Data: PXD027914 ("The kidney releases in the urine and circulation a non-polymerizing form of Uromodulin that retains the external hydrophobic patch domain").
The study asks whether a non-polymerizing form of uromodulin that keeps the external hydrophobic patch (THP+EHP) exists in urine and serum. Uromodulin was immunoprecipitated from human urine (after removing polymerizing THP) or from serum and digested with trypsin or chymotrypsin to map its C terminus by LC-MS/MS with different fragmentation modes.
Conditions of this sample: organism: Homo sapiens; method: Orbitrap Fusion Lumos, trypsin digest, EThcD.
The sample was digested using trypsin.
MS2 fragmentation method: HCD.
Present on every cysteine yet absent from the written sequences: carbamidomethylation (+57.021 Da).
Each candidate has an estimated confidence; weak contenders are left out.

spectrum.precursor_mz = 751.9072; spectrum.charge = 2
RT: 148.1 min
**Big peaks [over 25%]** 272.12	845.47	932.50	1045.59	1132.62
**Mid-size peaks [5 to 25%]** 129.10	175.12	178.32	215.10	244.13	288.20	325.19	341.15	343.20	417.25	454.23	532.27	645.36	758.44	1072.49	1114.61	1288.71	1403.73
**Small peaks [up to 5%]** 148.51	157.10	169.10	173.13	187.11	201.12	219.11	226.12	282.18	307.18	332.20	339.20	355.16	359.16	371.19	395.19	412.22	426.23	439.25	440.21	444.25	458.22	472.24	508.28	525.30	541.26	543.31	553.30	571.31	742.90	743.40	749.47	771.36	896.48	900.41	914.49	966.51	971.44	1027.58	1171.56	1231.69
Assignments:
129.10 → int GV-CO
157.10 → int GV
173.13 → int SL-CO
175.12 → y1
187.11 → a2
201.12 → int SL
215.10 → b2
244.13 → a3
272.12 → b3
288.20 → y2
343.20 → a4
359.16 → int DGVS
371.19 → b4
417.25 → y3
440.21 → b5-H2O
458.22 → b5
532.27 → y4
543.31 → a6
553.30 → b6-H2O
571.31 → b6
645.36 → y5
742.90 → precursor-H2O²⁺
743.40 → precursor-H2O²⁺ 13C
758.44 → y6
845.47 → y7
914.49 → y8-H2O
932.50 → y8
1027.58 → y9-H2O
1045.59 → y9
1114.61 → y10-H2O
1132.62 → y10
1231.69 → y11
1288.71 → y12
1403.73 → y13
Best hit: VDGVSLSSLLDEIR
Est. probability: 99%
Mods: none
Chemical formula: C64H111N17O24
Calculated mass: 1501.7988 Da
Precursor mass error: +0.7 ppm
Bond coverage: 13 of 13
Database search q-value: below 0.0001
Neutral mass: 1501.800 Da